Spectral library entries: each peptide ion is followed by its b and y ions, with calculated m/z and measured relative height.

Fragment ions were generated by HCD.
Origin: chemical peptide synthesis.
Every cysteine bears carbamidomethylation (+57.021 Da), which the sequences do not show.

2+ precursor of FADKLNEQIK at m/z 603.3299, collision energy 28
[147.11, 70] [y(1)]
[219.11, 24] [b(2)]
[260.20, 28] [y(2)]
[334.14, 28] [b(3)]
[409.71, 11] [b(7)++]
[436.76, 25] [y(7)++]
[462.23, 13] [b(4)]
[494.28, 71] [y(8)++]
[517.30, 32] [y(4)]
[529.80, 48] [y(9)++]
[575.32, 57] [b(5)]
[631.34, 58] [y(5)]
[744.43, 100] [y(6)]
[818.40, 18] [b(7)]
[872.52, 25] [y(7)]
[946.46, 37] [b(8)]
[987.55, 70] [y(8)]
[1059.55, 36] [b(9)]

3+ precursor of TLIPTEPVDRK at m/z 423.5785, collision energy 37
[147.11, 4] [y(1)]
[152.11, 1] [y(2)++]
[215.14, 63] [b(2)]
[303.21, 28] [y(2)]
[307.68, 15] [y(5)++]
[328.22, 4] [b(3)]
[418.24, 12] [y(3)]
[422.73, 1] [y(7)++]
[425.28, 1] [b(4)]
[471.26, 11] [y(8)++]
[517.31, 15] [y(4)]
[614.36, 100] [y(5)]
[743.40, 27] [y(6)]
[844.45, 38] [y(7)]
[941.51, 7] [y(8)]

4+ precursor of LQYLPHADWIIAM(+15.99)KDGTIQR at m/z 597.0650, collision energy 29
[175.12, 5] [y(1)]
[242.15, 41] [b(2)]
[303.18, 2] [y(2)]
[376.71, 2] [b(6)++]
[405.21, 9] [b(3)]
[409.23, 3] [y(7)++]
[416.26, 2] [y(3)]
[482.75, 5] [y(8)++]
[483.26, 5] [y(12)+++]
[517.31, 2] [y(4)]
[518.27, 14] [y(9)++]
[545.28, 4] [y(14)+++]
[562.78, 2] [b(9)++]
[574.33, 17] [y(5)]
[574.81, 13] [y(10)++]
[590.97, 16] [y(15)+++]
[619.32, 3] [b(10)++]
[623.32, 87] [y(16)+++]
[623.65, 100] [b(16)+++]
[631.35, 4] [y(11)++]
[661.02, 11] [y(17)+++]
[689.36, 24] [y(6)]
[715.37, 25] [y(18)+++]
[724.39, 6] [y(12)++]
[758.06, 5] [y(19)+++]
[781.90, 6] [y(13)++]
[817.42, 29] [y(14)++]
[885.95, 8] [y(15)++]
[934.48, 33] [y(16)++]
[934.97, 32] [b(16)++]
[964.49, 5] [y(8)]
[1035.53, 7] [y(9)]
[1124.55, 2] [b(9)]
[1148.61, 4] [y(10)]
[1237.64, 3] [b(10)]

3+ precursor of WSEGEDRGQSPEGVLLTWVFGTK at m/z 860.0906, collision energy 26
[147.11, 13] [y(1)]
[248.16, 3] [y(2)]
[274.12, 16] [b(2)]
[305.18, 12] [y(3)]
[403.16, 3] [b(3)]
[452.25, 18] [y(4)]
[476.27, 3] [y(8)++]
[551.32, 13] [y(5)]
[566.74, 6] [b(10)++]
[615.26, 3] [b(11)++]
[679.78, 8] [b(12)++]
[708.29, 22] [b(13)++]
[723.90, 25] [y(13)++]
[737.40, 25] [y(6)]
[757.83, 25] [b(14)++]
[767.42, 8] [y(14)++]
[814.37, 21] [b(15)++]
[838.45, 59] [y(7)]
[859.96, 100] [y(16)++]
[870.91, 10] [b(16)++]
[951.53, 48] [y(8)]
[995.52, 8] [y(18)++]
[1045.43, 5] [b(9)]
[1060.04, 8] [y(19)++]
[1064.61, 43] [y(9)]
[1088.56, 21] [y(20)++]
[1132.47, 18] [b(10)]
[1153.08, 23] [y(21)++]
[1196.59, 17] [y(22)++]
[1220.70, 13] [y(11)]
[1446.80, 6] [y(13)]
[1514.65, 5] [b(14)]

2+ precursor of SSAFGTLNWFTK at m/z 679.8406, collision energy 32
[147.11, 11] [y(1)]
[175.07, 17] [b(2)]
[246.11, 33] [b(3)]
[248.16, 19] [y(2)]
[393.18, 3] [b(4)]
[395.23, 26] [y(3)]
[551.25, 1] [b(6)]
[557.29, 3] [y(9)++]
[581.31, 22] [y(4)]
[695.35, 29] [y(5)]
[808.44, 24] [y(6)]
[909.48, 20] [y(7)]
[964.45, 2] [b(9)]
[966.50, 100] [y(8)]
[1113.57, 36] [y(9)]
[1184.61, 10] [y(10)]

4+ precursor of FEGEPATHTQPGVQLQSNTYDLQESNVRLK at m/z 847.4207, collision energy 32
[147.11, 16] [y(1)]
[277.12, 100] [b(2)]
[325.19, 4] [y(8)+++]
[334.14, 47] [b(3)]
[416.30, 17] [y(3)]
[435.19, 18] [b(8)++]
[463.18, 22] [b(4)]
[515.37, 5] [y(4)]
[543.82, 11] [y(9)++]
[629.41, 13] [y(5)]
[676.32, 11] [b(13)++]
[682.86, 5] [y(11)++]
[716.44, 29] [y(6)]
[733.39, 12] [y(12)++]
[790.41, 16] [y(13)++]
[833.92, 22] [y(14)++]
[845.48, 36] [y(7)]
[897.95, 10] [y(15)++]
[904.43, 7] [b(17)++]
[954.49, 23] [y(16)++]
[973.54, 33] [y(8)]
[975.50, 22] [y(26)+++]
[1018.51, 18] [y(27)+++]
[1018.52, 18] [y(17)++]
[1037.52, 7] [y(28)+++]
[1080.54, 6] [y(29)+++]
[1086.63, 24] [y(9)]
[1098.49, 17] [b(10)]
[1145.10, 17] [y(20)++]
[1201.65, 30] [y(10)]
[1364.72, 21] [y(11)]
[1465.76, 8] [y(12)]
[1666.84, 9] [y(14)]

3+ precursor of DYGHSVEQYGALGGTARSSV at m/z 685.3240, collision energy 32
[118.09, 7] [y(1)]
[205.12, 3] [y(2)]
[279.10, 2] [b(2)]
[394.66, 1] [b(7)++]
[424.24, 4] [y(9)++]
[448.25, 3] [y(4)]
[458.69, 7] [b(8)++]
[473.18, 3] [b(4)]
[519.29, 7] [y(5)]
[540.23, 5] [b(9)++]
[560.21, 8] [b(5)]
[568.74, 12] [b(10)++]
[604.25, 5] [b(11)++]
[620.34, 6] [y(6)]
[659.28, 4] [b(6)]
[677.36, 31] [y(7)]
[734.38, 100] [y(8)]
[788.32, 9] [b(7)]
[847.46, 16] [y(9)]
[916.38, 14] [b(8)]
[918.50, 4] [y(10)]
[975.52, 7] [y(11)]
[1079.44, 3] [b(9)]
[1136.46, 5] [b(10)]
[1207.50, 12] [b(11)]

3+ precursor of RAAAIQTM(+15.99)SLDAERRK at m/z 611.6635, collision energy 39
[147.11, 20] [y(1)]
[230.16, 45] [y(3)++]
[242.16, 7] [b(5)++]
[299.18, 2] [b(3)]
[303.21, 8] [y(2)]
[306.18, 11] [b(6)++]
[330.20, 100] [y(5)++]
[356.71, 6] [b(7)++]
[370.22, 51] [b(4)]
[387.71, 3] [y(6)++]
[444.26, 13] [y(7)++]
[459.32, 7] [y(3)]
[483.30, 70] [b(5)]
[487.77, 9] [y(8)++]
[611.36, 47] [b(6)]
[611.81, 15] [y(10)++]
[659.39, 11] [y(5)]
[712.41, 14] [b(7)]
[774.42, 5] [y(6)]
[803.42, 3] [y(14)++]
[946.48, 2] [b(9)]
[974.54, 3] [y(8)]

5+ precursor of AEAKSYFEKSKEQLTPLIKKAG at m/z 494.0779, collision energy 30
[147.08, 6] [y(2)]
[201.09, 59] [b(2)]
[258.68, 7] [y(5)++]
[272.12, 4] [b(3)]
[275.17, 35] [y(3)]
[315.22, 2] [y(6)++]
[363.75, 100] [y(7)++]
[400.22, 3] [b(4)]
[403.27, 60] [y(4)]
[414.27, 17] [y(8)++]
[470.81, 4] [y(9)++]
[471.62, 7] [y(13)+++]
[514.32, 8] [y(14)+++]
[516.35, 47] [y(5)]
[534.84, 2] [y(10)++]
[547.28, 6] [b(14)+++]
[557.33, 9] [y(15)+++]
[580.96, 16] [b(15)+++]
[599.36, 4] [y(11)++]
[606.36, 13] [y(16)+++]
[613.32, 16] [b(16)+++]
[629.43, 12] [y(6)]
[635.33, 3] [b(11)++]
[650.31, 14] [b(6)]
[651.01, 4] [b(17)+++]
[660.71, 4] [y(17)+++]
[689.72, 28] [y(18)+++]
[706.93, 8] [y(13)++]
[726.49, 81] [y(7)]
[731.40, 4] [b(19)+++]
[732.42, 4] [y(19)+++]
[797.38, 5] [b(7)]
[870.94, 5] [b(15)++]

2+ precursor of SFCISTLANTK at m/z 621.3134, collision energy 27
[147.11, 2] [y(1)]
[235.11, 22] [b(2)]
[248.16, 5] [y(2)]
[362.20, 11] [y(3)]
[395.14, 45] [b(3)]
[433.24, 17] [y(4)]
[504.26, 31] [y(9)++]
[508.22, 5] [b(4)]
[546.32, 11] [y(5)]
[577.80, 2] [y(10)++]
[595.25, 1] [b(5)]
[647.37, 18] [y(6)]
[696.30, 1] [b(6)]
[734.40, 100] [y(7)]
[809.39, 1] [b(7)]
[847.49, 46] [y(8)]
[880.42, 1] [b(8)]
[1007.52, 43] [y(9)]
[1095.51, 1] [b(10)]

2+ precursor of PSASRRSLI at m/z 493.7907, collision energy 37
[132.10, 51] [y(1)]
[185.09, 79] [b(2)]
[328.19, 48] [b(6)++]
[371.70, 81] [b(7)++]
[428.24, 100] [b(8)++]
[445.26, 41] [y(8)++]
[488.32, 30] [y(4)]
[889.52, 44] [y(8)]

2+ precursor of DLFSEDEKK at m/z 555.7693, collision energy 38
[147.11, 50] [y(1)]
[229.12, 63] [b(2)]
[275.21, 47] [y(2)]
[376.19, 7] [b(3)]
[404.25, 19] [y(3)]
[441.71, 15] [y(7)++]
[519.28, 19] [y(4)]
[648.32, 26] [y(5)]
[735.35, 100] [y(6)]
[882.42, 76] [y(7)]

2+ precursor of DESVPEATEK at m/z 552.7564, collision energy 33
[147.11, 6] [y(1)]
[245.08, 33] [b(2)]
[276.16, 2] [y(2)]
[332.11, 24] [b(3)]
[337.67, 8] [y(6)++]
[377.20, 4] [y(3)]
[448.24, 7] [y(4)]
[495.24, 2] [y(9)++]
[528.23, 5] [b(5)]
[577.28, 3] [y(5)]
[674.34, 100] [y(6)]
[773.40, 8] [y(7)]
[860.44, 25] [y(8)]

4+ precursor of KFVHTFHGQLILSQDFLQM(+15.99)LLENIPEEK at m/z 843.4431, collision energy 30
[147.11, 7] [y(1)]
[276.16, 12] [y(2)]
[502.25, 100] [y(4)]
[541.78, 4] [b(9)++]
[542.80, 2] [y(9)++]
[598.32, 19] [b(10)++]
[615.33, 8] [y(5)]
[633.67, 2] [b(16)+++]
[654.86, 19] [b(11)++]
[671.36, 3] [b(17)+++]
[711.41, 16] [b(12)++]
[729.38, 10] [y(6)]
[754.92, 4] [b(13)++]
[763.06, 16] [b(19)+++]
[818.95, 4] [b(14)++]
[858.42, 24] [y(7)]
[867.93, 9] [y(14)++]
[876.47, 49] [b(15)++]
[897.47, 7] [b(7)]
[950.00, 34] [b(16)++]
[971.50, 24] [y(8)]
[1006.54, 18] [b(17)++]
[1070.57, 10] [b(18)++]
[1084.59, 12] [y(9)]
[1144.09, 12] [b(19)++]
[1231.62, 4] [y(10)]